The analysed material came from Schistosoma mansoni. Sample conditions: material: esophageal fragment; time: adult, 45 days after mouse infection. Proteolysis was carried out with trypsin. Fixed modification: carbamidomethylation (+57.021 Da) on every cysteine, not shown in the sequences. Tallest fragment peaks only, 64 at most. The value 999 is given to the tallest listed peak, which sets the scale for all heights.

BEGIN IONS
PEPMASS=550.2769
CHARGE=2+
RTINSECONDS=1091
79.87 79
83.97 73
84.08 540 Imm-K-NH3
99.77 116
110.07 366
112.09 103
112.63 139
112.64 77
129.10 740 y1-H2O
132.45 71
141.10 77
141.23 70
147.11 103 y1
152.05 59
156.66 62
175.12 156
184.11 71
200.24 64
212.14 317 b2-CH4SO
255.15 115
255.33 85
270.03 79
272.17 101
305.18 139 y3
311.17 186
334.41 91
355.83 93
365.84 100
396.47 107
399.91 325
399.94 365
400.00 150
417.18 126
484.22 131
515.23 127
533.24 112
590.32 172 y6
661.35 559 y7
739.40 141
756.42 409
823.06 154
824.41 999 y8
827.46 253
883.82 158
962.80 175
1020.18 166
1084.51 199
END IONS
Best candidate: M(ox)KYAGVESAK
Probability correct: 99%
Chemical formula: C47H78N12O16S | Precursor error: +1.2 ppm | Share of listed intensity explained: 39% | Bonds covered: 5 of 9 | Source protein: LIM zinc-binding domain-containing protein (A0A3Q0KKZ5) | Species: Schistosoma mansoni | Neutral mass: 1098.539 Da | Residues whose order the peaks leave open: M1-K2, G5-E7, S8-A9